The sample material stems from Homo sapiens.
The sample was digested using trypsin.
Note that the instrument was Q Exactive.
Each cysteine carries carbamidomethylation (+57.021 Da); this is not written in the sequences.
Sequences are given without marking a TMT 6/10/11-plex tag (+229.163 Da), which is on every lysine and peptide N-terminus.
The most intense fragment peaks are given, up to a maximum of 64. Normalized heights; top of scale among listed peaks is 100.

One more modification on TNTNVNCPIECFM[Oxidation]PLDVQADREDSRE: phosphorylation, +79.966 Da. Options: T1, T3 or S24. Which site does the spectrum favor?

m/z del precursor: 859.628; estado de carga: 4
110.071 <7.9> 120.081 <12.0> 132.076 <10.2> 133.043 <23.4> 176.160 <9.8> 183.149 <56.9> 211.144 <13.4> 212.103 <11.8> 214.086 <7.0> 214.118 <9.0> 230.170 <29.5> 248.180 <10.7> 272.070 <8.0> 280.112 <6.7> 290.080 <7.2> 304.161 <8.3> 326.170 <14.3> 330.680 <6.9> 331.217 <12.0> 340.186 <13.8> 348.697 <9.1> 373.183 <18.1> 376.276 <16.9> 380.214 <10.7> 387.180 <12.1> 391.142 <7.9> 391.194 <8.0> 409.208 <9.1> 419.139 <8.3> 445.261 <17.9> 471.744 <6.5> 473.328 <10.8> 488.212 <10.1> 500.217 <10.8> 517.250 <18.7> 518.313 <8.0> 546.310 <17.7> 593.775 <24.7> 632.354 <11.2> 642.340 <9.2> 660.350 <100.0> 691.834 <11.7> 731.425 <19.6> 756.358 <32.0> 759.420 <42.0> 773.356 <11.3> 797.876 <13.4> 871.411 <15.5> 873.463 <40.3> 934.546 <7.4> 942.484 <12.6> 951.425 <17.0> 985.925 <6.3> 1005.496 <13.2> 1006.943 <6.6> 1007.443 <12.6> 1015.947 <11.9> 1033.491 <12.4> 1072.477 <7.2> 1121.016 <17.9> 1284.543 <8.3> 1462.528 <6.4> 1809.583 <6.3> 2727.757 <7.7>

Assigned site S24: TNTNVNCPIECFM[Oxidation]PLDVQADREDS[Phospho]RE. Take b4 at 660.350, b5 at 759.420 and b6 at 873.463: this evidence fits S24 and not T3. The evidence from b4 at 660.350, b5 at 759.420 and b6 at 873.463 fits S24 and not T1.

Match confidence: firm, 99%
Marked peaks: 660.350 is b4, 183.149 is internal PI-CO, 759.420 is b5, 873.463 is b6, 756.358 is y13-H3PO4^2+, 230.170 is tag ion, 593.775 is y10-H3PO4^2+, 133.043 is C(cam) immonium, 731.425 is a5, 373.183 is y3-H3PO4, 445.261 is b2, 546.310 is b3, 326.170 is internal PLD, 340.186 is internal PIE, 211.144 is internal PI, 1005.496 is a7, 1033.491 is b7, 387.180 is y6-H3PO4^2+, 331.217 is b1, 120.081 is F immonium, 773.356 is y6-H3PO4, 632.354 is a4, 500.217 is internal CPIE, 488.212 is y4-H3PO4, 642.340 is b4-H2O, 214.118 is internal NV, 304.161 is y2, 272.070 is internal EC-H2O, 518.313 is a3, 290.080 is internal EC